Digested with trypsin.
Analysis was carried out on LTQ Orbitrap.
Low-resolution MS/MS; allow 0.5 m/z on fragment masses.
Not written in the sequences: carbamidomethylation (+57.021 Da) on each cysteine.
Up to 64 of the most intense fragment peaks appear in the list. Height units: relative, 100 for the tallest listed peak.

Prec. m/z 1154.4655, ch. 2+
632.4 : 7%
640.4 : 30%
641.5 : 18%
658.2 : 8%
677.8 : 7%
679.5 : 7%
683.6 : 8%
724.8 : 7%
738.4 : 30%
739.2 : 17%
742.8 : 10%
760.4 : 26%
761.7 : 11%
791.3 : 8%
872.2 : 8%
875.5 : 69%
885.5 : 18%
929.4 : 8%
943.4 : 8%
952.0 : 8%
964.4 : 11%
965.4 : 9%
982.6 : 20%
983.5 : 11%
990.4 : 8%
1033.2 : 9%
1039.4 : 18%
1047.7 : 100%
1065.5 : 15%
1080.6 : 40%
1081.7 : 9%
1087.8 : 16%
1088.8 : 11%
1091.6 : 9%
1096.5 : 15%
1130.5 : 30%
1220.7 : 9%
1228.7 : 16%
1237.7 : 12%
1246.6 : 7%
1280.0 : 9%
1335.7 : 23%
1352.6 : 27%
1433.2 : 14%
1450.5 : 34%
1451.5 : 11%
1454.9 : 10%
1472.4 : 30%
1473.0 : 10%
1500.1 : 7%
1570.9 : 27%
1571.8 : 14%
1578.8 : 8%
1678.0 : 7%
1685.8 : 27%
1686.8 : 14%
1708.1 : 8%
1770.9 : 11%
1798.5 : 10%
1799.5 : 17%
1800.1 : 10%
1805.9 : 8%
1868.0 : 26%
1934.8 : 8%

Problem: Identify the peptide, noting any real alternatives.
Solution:
1. WRS[Phospho]IDAGVDAS[Phospho]DDQQDITR [very strong]

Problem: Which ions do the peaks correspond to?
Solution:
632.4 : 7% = y5
640.4 : 30% = b5-H3PO4
641.5 : 18% = none
658.2 : 8% = none
677.8 : 7% = none
679.5 : 7% = none
683.6 : 8% = none
724.8 : 7% = none
738.4 : 30% = b5
739.2 : 17% = b5 13C
742.8 : 10% = none
760.4 : 26% = y6
761.7 : 11% = none
791.3 : 8% = b6-H2O
872.2 : 8% = none
875.5 : 69% = y7
885.5 : 18% = none
929.4 : 8% = none
943.4 : 8% = none
952.0 : 8% = none
964.4 : 11% = none
965.4 : 9% = none
982.6 : 20% = b9-H3PO4
983.5 : 11% = none
990.4 : 8% = y8
1033.2 : 9% = none
1039.4 : 18% = none
1047.7 : 100% = none
1065.5 : 15% = none
1080.6 : 40% = b9
1081.7 : 9% = b9 13C
1087.8 : 16% = none
1088.8 : 11% = none
1091.6 : 9% = none
1096.5 : 15% = none
1130.5 : 30% = y10-H3PO4
1220.7 : 9% = b11-H3PO4
1228.7 : 16% = y10
1237.7 : 12% = none
1246.6 : 7% = none
1280.0 : 9% = none
1335.7 : 23% = b12-H3PO4
1352.6 : 27% = none
1433.2 : 14% = none
1450.5 : 34% = b13-H3PO4
1451.5 : 11% = b13-H3PO4 13C
1454.9 : 10% = none
1472.4 : 30% = none
1473.0 : 10% = none
1500.1 : 7% = none
1570.9 : 27% = y14
1571.8 : 14% = y14 13C
1578.8 : 8% = b14-H3PO4
1678.0 : 7% = none
1685.8 : 27% = y15
1686.8 : 14% = y15 13C
1708.1 : 8% = none
1770.9 : 11% = none
1798.5 : 10% = none
1799.5 : 17% = none
1800.1 : 10% = none
1805.9 : 8% = none
1868.0 : 26% = y17-H3PO4
1934.8 : 8% = b17-H3PO4